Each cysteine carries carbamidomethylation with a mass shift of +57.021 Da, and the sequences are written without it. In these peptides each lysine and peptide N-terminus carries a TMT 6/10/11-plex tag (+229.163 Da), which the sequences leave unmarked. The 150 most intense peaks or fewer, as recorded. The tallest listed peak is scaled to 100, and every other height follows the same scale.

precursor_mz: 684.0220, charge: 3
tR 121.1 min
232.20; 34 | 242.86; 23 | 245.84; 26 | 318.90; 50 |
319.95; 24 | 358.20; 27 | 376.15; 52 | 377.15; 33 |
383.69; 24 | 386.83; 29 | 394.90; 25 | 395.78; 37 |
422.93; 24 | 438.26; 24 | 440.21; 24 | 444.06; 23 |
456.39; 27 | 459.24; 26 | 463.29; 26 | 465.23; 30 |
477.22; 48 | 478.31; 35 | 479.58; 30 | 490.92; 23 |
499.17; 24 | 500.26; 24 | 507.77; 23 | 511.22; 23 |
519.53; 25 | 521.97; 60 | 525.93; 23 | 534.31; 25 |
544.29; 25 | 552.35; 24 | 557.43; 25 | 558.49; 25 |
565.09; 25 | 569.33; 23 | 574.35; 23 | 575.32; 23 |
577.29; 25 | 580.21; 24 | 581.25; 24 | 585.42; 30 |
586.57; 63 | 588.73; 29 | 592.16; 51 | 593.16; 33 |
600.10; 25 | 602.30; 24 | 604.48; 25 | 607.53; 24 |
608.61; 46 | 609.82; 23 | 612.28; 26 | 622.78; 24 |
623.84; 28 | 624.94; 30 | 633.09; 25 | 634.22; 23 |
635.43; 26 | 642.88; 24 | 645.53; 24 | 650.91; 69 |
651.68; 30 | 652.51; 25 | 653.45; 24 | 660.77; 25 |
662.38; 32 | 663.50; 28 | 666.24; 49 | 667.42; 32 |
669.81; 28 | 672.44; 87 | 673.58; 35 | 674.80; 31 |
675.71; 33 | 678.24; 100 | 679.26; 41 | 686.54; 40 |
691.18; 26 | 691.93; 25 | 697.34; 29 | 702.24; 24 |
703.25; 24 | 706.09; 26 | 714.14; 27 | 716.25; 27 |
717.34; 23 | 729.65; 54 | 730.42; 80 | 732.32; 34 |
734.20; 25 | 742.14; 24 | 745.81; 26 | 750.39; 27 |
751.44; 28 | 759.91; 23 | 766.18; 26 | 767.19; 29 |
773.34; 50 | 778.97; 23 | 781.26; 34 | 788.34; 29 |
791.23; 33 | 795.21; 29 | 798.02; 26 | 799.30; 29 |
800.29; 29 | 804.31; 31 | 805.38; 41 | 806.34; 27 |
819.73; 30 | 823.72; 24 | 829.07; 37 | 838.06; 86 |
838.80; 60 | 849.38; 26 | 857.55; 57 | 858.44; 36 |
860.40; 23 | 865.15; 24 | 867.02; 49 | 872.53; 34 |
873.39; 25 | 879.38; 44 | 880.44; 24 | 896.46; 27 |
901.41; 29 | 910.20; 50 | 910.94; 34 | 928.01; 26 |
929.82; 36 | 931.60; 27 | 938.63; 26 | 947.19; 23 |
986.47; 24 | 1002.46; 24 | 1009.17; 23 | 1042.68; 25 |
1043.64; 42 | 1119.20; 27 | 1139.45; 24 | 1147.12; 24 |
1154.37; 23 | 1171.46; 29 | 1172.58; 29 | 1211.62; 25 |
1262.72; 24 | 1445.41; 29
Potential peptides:
1) LTLSEVGLEEASDTGSGR - 0.99
Modified residues: only the fixed ones
Intensity explained: 22%
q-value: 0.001
Protein: Laminin subunit alpha-3 (LAMA3, Q16787)
Residues: 1629-1646
Protein's organism: Homo sapiens
Matched peaks: 232.20: y2 | 376.15: y4 | 440.21: y9 2+ | 459.24: y5-H2O | 477.22: y5 | 557.43: b3 | 586.57: b9 2+ | 592.16: y6 | 650.91: b10 2+ | 678.24: precursor-H2O 3+ | 679.26: y7 | 686.54: b11 2+ | 750.39: y8 | 773.34: b5 | 804.31: y16 2+ | 829.07: b14-H2O 2+ | 838.06: b14 2+ | 857.55: b15-H2O 2+ | 872.53: b6 | 879.38: y9 | 880.44: y9 isotope | 910.20: b16 2+ | 938.63: b17 2+ | 1042.68: b8

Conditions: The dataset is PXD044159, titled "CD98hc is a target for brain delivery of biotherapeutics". This one is from Homo sapiens. enzyme=trypsin. Instrument: Orbitrap Fusion, CID. Expect fragment mass errors of up to 0.5 m/z.